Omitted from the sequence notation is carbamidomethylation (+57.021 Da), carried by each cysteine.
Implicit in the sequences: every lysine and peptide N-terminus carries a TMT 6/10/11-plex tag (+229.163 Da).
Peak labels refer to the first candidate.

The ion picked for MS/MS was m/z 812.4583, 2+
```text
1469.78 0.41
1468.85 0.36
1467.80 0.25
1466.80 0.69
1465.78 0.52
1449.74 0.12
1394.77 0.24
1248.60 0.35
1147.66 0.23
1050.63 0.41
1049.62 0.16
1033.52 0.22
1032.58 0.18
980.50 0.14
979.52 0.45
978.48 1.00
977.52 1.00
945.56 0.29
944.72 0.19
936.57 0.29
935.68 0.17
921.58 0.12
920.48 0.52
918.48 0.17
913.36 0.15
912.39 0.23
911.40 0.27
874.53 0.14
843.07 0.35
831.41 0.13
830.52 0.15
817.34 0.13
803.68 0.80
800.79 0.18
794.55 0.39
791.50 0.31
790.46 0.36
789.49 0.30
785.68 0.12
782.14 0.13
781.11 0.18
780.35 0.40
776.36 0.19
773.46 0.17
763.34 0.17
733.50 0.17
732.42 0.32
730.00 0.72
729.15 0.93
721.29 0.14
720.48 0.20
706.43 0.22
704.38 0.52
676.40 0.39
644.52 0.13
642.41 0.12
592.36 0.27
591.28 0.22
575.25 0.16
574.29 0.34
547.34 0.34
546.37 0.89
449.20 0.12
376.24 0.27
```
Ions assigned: y1 +K = 376.24, y3 +SE = 592.36, y4 +N = 706.43, y6 +LT = 920.48, y7 +I = 1033.52, y8 +N = 1147.66, b3 +GW(kyn)N = 591.28, b4 +I = 704.38, b5 +L = 817.34, b6 +T = 918.48, b7 +N = 1032.58, b9 +SE = 1248.60, a2 = 449.20, a4 = 676.40, y8^2 or b3-NH3 = 574.29, y5-H2O or a5 = 789.49, precursor-H2O^2 = 803.68, y6+i = 921.58
Best match: GW(kyn)NILTNSEK (85%)
Calculated monoisotopic mass: 1622.9034 Da
Bonds covered: 7 of 9
Protein match: NADH-ubiquinone oxidoreductase 75 kDa subunit, mitochondrial (Ndufs1, Q91VD9)
Residues: 99-108
Protein's organism: Mus musculus
Neutral mass: 1622.902 Da
Residues whose order the peaks leave open: G1-W2, S8-E9

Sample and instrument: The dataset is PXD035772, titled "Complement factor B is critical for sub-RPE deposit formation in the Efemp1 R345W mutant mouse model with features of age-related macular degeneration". Sample from Mus musculus. Digest: trypsin. MS2 spectra: CID, acquired on Orbitrap Fusion Lumos. Fragment masses are of low resolution, good to about 0.5 m/z.